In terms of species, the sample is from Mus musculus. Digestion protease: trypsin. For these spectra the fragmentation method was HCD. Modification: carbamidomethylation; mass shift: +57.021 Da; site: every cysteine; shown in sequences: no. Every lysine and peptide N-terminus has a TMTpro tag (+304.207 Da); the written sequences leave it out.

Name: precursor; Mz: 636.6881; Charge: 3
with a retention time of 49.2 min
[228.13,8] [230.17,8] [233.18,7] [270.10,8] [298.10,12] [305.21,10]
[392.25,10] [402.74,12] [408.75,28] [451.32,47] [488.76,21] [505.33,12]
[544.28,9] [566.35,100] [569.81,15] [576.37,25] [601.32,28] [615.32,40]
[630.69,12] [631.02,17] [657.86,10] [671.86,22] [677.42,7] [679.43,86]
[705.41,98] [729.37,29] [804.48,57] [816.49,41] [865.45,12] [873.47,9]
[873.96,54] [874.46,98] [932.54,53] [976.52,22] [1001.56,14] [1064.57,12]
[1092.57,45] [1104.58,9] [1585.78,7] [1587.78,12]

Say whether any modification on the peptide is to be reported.
No, nothing to report.

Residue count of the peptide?
11 residues long.

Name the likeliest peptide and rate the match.
1. SLAEVQCHLDK: very high, 99%

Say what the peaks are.
228.13 -> internal VQ, 270.10 -> internal CH-CO, 298.10 -> internal CH, 305.21 -> cleaved tag, 392.25 -> b1, 408.75 -> y4 2+, 451.32 -> y1, 488.76 -> y5 2+, 505.33 -> b2, 544.28 -> y6-NH3 2+, 566.35 -> y2, 576.37 -> b3, 615.32 -> b8 2+, 630.69 -> precursor-H2O 3+, 631.02 -> precursor-NH3 3+, 671.86 -> b9 2+, 677.42 -> a4, 679.43 -> y3, 705.41 -> b4, 729.37 -> b10 2+, 804.48 -> b5, 816.49 -> y4, 932.54 -> b6, 976.52 -> y5, 1064.57 -> a7, 1092.57 -> b7, 1104.58 -> y6

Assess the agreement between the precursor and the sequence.
The calculated m/z equals 636.6883; accordingly, the error equals -0.4 ppm.